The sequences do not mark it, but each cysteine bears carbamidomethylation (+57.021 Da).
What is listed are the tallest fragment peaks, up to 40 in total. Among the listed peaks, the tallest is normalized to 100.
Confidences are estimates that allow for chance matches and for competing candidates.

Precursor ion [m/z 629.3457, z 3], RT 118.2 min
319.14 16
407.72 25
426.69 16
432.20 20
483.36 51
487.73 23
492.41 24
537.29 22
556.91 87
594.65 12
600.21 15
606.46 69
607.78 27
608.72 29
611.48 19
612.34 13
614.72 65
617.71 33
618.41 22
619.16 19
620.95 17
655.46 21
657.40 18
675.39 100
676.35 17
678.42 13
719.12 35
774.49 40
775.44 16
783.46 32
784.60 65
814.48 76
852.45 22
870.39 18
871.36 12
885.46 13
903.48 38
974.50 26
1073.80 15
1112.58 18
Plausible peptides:
- [Carbamyl]-KQELLQSLEVGSVLDGK - 45%
- K[Carbamyl]QELLQSLEVGSVLDGK - 25%
The peaks do not settle the modification site.
Ions assigned for the leading candidate: 319.14 y3, 432.20 y4, 483.36 b8-H2O++, 492.41 b8++, 556.91 b9++, 606.46 b10++, 618.41 y6, 655.46 b5, 657.40 y7-H2O, 675.39 y7, 676.35 y7 isotope, 678.42 b12++, 719.12 b13-H2O++, 774.49 y8, 775.44 y8 isotope, 783.46 b6, 784.60 b14++, 852.45 b7-H2O, 870.39 b16++ or b7, 885.46 y9-H2O, 903.48 y9, 1112.58 b9

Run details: The sample derives from Bacillus subtilis subsp. subtilis str. 168. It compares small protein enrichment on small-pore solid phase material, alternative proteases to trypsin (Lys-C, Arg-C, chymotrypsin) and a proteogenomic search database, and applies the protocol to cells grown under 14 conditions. The sample: strain: 168 trp+; material: cells; extract: Lys-C digest; method: LTQ Orbitrap Elite, CID. Digestion enzyme: trypsin. Fragmentation was carried out by CID. Low-resolution MS/MS; allow 0.5 m/z on fragment masses.